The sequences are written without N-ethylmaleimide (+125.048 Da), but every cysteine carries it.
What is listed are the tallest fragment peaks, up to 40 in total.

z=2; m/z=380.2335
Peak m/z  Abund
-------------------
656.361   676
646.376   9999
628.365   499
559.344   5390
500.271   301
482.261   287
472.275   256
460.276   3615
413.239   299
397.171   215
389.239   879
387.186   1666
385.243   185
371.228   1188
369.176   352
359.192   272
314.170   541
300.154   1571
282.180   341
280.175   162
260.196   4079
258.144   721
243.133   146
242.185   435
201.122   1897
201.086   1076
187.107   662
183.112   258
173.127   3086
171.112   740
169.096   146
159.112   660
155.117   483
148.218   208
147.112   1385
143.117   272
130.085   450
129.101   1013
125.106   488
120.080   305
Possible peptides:
1. LSVAELK | probable
PTMs: none; Chemical formula: C34H62N8O11; Matched intensity: 93%; Neutral mass: 758.452 Da; Order not fixed by the main ion series: none
What each peak is: 129.10 y1-H2O, 130.09 y1-NH3, 143.12 VA-CO internal, 147.11 y1, 159.11 SV-CO internal, 169.10 SV-H2O internal, 171.11 VA internal, 173.13 a2, 183.11 b2-H2O, 187.11 SV internal, 201.09 AE internal, 201.12 b2, 242.19 y2-H2O, 243.13 EL internal, 258.14 SVA internal, 260.20 y2, 280.18 y5²⁺, 282.18 b3-H2O, 300.15 VAE internal, 314.17 AEL internal, 371.23 b4, 387.19 SVAE internal, 389.24 y3, 413.24 VAEL internal, 460.28 y4, 472.28 a5, 482.26 b5-H2O, 500.27 b5, 559.34 y5, 628.37 y6-H2O, 646.38 y6

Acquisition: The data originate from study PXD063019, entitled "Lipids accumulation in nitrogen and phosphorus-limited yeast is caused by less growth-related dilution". Organisms in this study: Yarrowia lipolytica and Rhodotorula toruloides. Recorded for this sample: strain: IFO0880; material: cells; method: label-free data-dependent acquisition, Orbitrap Fusion Lumos. The peptides come from proteins digested with trypsin. Fragmentation | HCD.